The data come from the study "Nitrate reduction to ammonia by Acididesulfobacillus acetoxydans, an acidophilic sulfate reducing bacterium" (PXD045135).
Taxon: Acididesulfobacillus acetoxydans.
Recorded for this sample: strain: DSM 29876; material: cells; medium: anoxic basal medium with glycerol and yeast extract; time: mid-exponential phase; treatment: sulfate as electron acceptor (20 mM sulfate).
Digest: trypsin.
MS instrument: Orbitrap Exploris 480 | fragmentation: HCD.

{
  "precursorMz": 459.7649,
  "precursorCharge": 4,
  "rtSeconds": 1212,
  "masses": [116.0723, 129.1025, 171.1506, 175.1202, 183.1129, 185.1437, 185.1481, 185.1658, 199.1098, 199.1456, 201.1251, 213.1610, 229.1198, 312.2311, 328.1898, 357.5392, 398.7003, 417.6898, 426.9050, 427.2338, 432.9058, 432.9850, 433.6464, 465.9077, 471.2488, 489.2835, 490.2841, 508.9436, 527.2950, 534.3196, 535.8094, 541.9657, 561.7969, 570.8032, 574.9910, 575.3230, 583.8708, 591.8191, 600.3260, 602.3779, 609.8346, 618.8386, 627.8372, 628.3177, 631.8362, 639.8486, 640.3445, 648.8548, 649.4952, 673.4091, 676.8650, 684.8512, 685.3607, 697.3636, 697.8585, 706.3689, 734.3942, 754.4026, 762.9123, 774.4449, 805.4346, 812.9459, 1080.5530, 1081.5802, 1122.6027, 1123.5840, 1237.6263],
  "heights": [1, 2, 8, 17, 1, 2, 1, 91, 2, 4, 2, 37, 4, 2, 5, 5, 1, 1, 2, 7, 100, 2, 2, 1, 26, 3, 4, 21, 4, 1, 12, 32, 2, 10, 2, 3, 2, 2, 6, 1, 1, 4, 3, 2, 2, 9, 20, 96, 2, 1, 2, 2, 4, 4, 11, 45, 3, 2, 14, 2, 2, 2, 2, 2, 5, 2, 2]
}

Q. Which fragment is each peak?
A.
- y1, 175.1202
- y9++, 535.8094
- y9+++, 357.5392
- y10++, 600.3260
- y11++, 648.8548
- y11+++, 432.9058
- y12++, 706.3689
- y12+++, 471.2488
- y13++, 762.9123
- y13+++, 508.9436
- y14+++, 541.9657
- y15+++, 574.9910
- b2, 213.1610
- b3, 312.2311
- y5-NH3++, 328.1898
- y9-NH3++, 527.2950
- y10-NH3++, 591.8191
- y11-H2O++, 639.8486
- y11-NH3++, 640.3445
- y12-H2O++, 697.3636
- y12-NH3++, 697.8585
- y13-NH3++, 754.4026
- a2, 185.1658
- internal-VV-CO, 171.1506
- internal-VV, 199.1456
- internal-ID-CO, 201.1251
- internal-ID, 229.1198
- y15+++ isotope, 575.3230

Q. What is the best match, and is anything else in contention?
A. LVVIDPEGGRQPMLRR
Certainty: high

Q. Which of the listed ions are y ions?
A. y1, y9, y10, y11, y12, y13, y14 and y15.

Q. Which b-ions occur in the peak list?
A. b2 and b3.

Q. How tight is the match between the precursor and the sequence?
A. Error +5.7 ppm vs. calculated m/z 459.7623.

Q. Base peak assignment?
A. That peak, m/z 432.9058, is y11+++: the last 11 residues (PEGGRQPMLRR), charge 3+.